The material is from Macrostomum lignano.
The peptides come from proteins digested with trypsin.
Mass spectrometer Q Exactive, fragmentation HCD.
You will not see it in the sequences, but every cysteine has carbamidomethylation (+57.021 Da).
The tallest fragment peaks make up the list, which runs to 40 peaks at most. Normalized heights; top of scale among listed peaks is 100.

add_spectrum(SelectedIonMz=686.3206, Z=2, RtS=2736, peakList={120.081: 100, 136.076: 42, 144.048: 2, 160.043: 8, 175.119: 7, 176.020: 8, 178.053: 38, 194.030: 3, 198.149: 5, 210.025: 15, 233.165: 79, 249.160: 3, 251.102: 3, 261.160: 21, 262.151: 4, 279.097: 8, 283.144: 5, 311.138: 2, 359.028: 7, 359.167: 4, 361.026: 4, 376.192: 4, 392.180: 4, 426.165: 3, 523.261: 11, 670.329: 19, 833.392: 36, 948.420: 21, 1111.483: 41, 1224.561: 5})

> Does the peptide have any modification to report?
None.

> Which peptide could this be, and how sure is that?
FLYDYFFNSR
Confidence: high
Next best: -

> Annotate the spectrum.
120.081,imm F
136.076,imm Y
175.119,y1
233.165,a2
251.102,int. YD-CO
261.160,b2
262.151,y2
279.097,int. YD
283.144,int. YF-CO
311.138,int. YF
359.167,y3-NH3
376.192,y3
392.180,int. LYD
426.165,int. DYF
523.261,y4
670.329,y5
833.392,y6
948.420,y7
1111.483,y8
1224.561,y9

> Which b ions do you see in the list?
b2.

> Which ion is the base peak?
m/z 120.081: imm F, the immonium ion of phenylalanine.